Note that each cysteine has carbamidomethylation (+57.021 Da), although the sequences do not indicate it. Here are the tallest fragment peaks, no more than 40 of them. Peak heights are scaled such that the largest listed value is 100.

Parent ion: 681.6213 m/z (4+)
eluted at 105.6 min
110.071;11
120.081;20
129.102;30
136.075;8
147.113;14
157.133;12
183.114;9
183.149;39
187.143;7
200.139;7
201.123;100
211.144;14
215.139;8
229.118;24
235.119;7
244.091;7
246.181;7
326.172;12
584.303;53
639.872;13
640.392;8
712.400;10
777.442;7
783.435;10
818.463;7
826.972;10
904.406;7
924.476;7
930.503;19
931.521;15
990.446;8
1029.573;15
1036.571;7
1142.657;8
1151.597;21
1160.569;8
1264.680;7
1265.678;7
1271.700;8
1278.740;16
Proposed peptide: VSLDNQEATIVFQPHLITAEEIKK, 0.60
Neutral mass: 2722.456 Da
Ions assigned: 110.07: imm H | 120.08: imm F | 129.10: y1-H2O | 147.11: y1 | 639.87: y11++ | 777.44: y13++ | 818.46: y7 | 826.97: y14++ | 1278.74: y11
Another precursor seems to contribute: DLEGENIEIVFAKPPDQK/3 at m/z 681.35, with 229.12: b2 | 584.30: y5 | 712.40: y6 | 783.44: y7 | 930.50: y8 | 1029.57: y9 | 1142.66: y10 | 1271.70: y11

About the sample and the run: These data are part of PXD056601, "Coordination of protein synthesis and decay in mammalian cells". The biological material was derived from Mus musculus. Peptides were generated by digestion with trypsin. Which instrument and fragmentation? Orbitrap Exploris 480 and HCD.